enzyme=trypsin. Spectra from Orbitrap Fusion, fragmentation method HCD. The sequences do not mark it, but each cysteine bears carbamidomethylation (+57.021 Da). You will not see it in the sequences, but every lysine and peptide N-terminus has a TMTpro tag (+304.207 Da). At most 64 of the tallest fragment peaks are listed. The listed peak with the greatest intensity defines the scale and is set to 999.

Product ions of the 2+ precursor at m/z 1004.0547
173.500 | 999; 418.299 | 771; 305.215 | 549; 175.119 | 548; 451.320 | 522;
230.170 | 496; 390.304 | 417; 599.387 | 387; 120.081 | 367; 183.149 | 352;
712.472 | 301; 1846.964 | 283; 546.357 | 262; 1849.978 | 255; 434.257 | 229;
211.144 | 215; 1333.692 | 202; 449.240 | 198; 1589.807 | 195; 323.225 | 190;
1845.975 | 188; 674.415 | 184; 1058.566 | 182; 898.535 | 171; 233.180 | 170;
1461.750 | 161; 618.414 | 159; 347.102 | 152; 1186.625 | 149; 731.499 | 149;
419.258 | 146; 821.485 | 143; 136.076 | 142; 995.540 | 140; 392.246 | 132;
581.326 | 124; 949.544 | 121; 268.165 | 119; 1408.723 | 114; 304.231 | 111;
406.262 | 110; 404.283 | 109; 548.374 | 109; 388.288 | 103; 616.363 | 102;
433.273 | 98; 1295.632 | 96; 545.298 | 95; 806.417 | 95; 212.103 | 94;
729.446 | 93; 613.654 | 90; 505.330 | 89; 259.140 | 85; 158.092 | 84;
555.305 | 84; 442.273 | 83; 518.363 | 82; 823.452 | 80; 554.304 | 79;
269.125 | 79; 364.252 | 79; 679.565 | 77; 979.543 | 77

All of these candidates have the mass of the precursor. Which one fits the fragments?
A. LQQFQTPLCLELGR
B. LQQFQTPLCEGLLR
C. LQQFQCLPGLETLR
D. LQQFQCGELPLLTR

Candidate D.

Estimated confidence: 0.99
Peak labels:
b1 418.299
cleaved tag 305.215
y1 175.119
a1 390.304
y5 599.387
F immonium 120.081
internal LP-CO 183.149
y6 712.472
b2 546.357
internal LP 211.144
y11 1333.692
y13 1589.807
b3 674.415
y9 1058.566
y8 898.535
y12 1461.750
internal CGE 347.102
y10 1186.625
b4 821.485
prec-NH3++ 995.540
b5 949.544
b9 1408.723
b8 1295.632
y2-NH3 259.140
y1-NH3 158.092
a2 518.363